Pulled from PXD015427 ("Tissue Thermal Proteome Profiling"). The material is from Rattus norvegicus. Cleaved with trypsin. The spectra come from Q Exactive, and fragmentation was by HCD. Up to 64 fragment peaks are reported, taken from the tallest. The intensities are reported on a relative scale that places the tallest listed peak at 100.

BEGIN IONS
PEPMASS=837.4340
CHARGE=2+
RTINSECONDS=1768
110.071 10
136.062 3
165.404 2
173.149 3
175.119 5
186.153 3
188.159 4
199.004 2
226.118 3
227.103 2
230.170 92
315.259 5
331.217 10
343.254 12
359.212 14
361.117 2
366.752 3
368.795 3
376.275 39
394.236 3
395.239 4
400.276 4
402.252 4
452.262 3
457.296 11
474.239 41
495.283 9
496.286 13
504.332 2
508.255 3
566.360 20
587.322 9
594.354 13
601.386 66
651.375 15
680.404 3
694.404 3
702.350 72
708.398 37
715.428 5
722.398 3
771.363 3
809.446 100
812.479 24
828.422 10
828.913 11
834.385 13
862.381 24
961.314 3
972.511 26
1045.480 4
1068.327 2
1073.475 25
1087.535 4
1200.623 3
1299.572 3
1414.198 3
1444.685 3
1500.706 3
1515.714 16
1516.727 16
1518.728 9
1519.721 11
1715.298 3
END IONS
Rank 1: [TMT6plex]-EDLDC[Carbamidomethyl]PNPQK[TMT6plex] [0.99]
Mods: a TMT 6/10/11-plex tag on the N-terminus, carbamidomethylation on C5 and a TMT 6/10/11-plex tag on K10; Elemental formula: C65[13C]8H118N16[15N]2O24S; Calculated monoisotopic mass: 1672.8496 Da; Mass error: +2.3 ppm; Share of listed intensity explained: 57%; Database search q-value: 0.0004; Source protein: Collagen alpha-1(I) chain (Col1a1, P02454); Taxon: Rattus norvegicus; Precursor neutral mass: 1672.853 Da
Matched peaks: 230.170 -> intact tag, 702.350 -> b4, 601.386 -> y3, 474.239 -> b2, 376.275 -> y1, 972.511 -> y6, 1073.475 -> b7, 812.479 -> y5, 862.381 -> b5, 359.212 -> b1, 834.385 -> a5, 828.913 -> prec-NH3^2, 331.217 -> a1, 828.422 -> prec-H2O^2, 587.322 -> b3, 715.428 -> y4, 1087.535 -> y7, 1045.480 -> a7, 1200.623 -> y8, 226.118 -> int(PQ), 504.332 -> y2